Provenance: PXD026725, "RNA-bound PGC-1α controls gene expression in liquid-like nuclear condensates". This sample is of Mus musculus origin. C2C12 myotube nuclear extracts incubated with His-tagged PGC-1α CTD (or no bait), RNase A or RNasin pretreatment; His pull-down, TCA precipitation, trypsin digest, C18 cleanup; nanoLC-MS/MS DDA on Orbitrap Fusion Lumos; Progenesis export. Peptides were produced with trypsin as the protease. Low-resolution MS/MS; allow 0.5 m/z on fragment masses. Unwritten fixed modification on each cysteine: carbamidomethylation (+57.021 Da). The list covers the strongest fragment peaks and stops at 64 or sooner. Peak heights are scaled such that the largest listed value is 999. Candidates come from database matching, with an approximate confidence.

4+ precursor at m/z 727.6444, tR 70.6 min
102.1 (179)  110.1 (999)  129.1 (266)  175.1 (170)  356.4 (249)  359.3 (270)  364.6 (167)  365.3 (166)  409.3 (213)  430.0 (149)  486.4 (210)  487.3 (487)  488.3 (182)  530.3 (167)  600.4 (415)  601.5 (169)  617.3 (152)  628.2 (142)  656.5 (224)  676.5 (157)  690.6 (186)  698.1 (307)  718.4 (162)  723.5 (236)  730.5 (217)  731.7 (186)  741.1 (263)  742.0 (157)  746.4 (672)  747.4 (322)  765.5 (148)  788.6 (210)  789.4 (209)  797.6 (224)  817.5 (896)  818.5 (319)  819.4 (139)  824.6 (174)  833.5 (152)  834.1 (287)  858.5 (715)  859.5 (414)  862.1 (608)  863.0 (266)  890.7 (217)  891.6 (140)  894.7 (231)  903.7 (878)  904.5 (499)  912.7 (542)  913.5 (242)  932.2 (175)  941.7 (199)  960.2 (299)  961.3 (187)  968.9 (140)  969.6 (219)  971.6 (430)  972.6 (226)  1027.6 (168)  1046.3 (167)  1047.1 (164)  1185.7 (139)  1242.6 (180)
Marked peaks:
110.1  imm(H)
129.1  a1
175.1  y1
359.3  y3
409.3  b8(2+)
430.0  y7(2+)
486.4  y8(2+)
487.3  y4
488.3  y4 isotope
530.3  b5
600.4  y5
601.5  y5 isotope
617.3  b6
690.6  b13(2+)
698.1  y18(3+)
741.1  b14(2+)
746.4  b7
747.4  b7 isotope
788.6  b15-18(2+)
797.6  b15(2+)
817.5  b8 or y22(3+)
824.6  y14-18(2+)
833.5  y14(2+)
858.5  y7
859.5  y7 isotope
862.1  b16(2+)
903.7  b17-18(2+)
912.7  b17(2+)
932.2  y16-18(2+)
960.2  b18-18(2+)
968.9  b18(2+)
971.6  y8
972.6  y8 isotope
1027.6  b10
1046.3  y18(2+)
1185.7  y10
1242.6  b12
Ranked matches:
1. RSQSASEAPLSQHTLETLLEEIKALR [99%]
Mods: none; Elemental formula: C124H211N37O43; Calculated mass: 2906.5461 Da; Error: +0.8 ppm; Matched intensity: 68%; Cleavages seen: 17 of 25; From protein: Coronin-6 (Coro6, Q920M5); Location: 421-446; Taxon: Mus musculus; Residues the ladder does not order: R1-A5, P9-L10, S11-Q12, A24-L25